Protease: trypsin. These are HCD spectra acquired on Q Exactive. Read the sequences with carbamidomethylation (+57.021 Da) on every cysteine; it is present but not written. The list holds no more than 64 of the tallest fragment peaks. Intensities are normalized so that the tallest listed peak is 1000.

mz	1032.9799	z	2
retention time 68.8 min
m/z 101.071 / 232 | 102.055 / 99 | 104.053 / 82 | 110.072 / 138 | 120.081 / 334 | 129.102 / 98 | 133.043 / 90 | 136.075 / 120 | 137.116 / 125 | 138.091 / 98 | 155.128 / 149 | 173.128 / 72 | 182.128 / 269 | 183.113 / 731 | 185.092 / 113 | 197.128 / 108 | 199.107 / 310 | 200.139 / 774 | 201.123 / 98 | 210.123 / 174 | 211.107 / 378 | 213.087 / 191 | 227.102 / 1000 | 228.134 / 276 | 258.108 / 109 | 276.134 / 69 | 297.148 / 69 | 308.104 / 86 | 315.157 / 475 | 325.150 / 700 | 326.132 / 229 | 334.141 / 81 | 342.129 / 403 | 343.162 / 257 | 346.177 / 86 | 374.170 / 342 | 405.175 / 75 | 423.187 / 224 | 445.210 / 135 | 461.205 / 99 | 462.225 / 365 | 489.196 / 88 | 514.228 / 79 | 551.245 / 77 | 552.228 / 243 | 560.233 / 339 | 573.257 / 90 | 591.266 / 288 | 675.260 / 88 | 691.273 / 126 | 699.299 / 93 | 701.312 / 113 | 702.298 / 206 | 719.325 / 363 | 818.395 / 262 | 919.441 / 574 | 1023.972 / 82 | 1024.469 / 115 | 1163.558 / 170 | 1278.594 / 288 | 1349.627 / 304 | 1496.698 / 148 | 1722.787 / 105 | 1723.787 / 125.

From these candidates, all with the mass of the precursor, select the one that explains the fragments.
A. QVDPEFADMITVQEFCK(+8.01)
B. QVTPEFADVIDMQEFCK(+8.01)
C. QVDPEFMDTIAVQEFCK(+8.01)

A. Looking at matched b and y ions, we get 14 for A, 6 for B and 11 for C.

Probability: 99%
Marked peaks: 101.07 is a1; 102.06 is imm(E); 104.05 is imm(M); 120.08 is imm(F); 133.04 is imm(C(cam)); 137.12 is y1-H2O; 155.13 is y1; 173.13 is int(TV-CO); 183.11 is int(TV-H2O); 185.09 is int(DP-CO); 199.11 is int(PE-CO); 200.14 is a2; 201.12 is int(TV); 210.12 is b2-H2O; 211.11 is b2-NH3; 213.09 is int(DP); 227.10 is int(PE); 228.13 is b2; 258.11 is int(QE); 297.15 is y2-H2O; 308.10 is int(FC); 315.16 is y2; 325.15 is b3-H2O; 326.13 is b3-NH3; 334.14 is int(FAD); 342.13 is int(DPE); 343.16 is b3; 346.18 is int(MIT); 374.17 is int(PEF); 405.18 is int(QEF); 423.19 is b4-NH3; 445.21 is int(PEFA); 461.21 is int(DMIT); 462.23 is y3; 489.20 is int(DPEF); 551.25 is b5-H2O; 552.23 is b5-NH3; 560.23 is int(PEFAD); 573.26 is y4-H2O; 591.27 is y4; 691.27 is int(PEFADM); 699.30 is b6-NH3; 701.31 is y5-H2O; 702.30 is y5-NH3; 719.33 is y5; 818.40 is y6; 919.44 is y7; 1023.97 is prec-H2O++; 1024.47 is prec-NH3++; 1163.56 is y9; 1278.59 is y10; 1349.63 is y11; 1496.70 is y12; 1722.79 is y14; 1723.79 is y14 isotope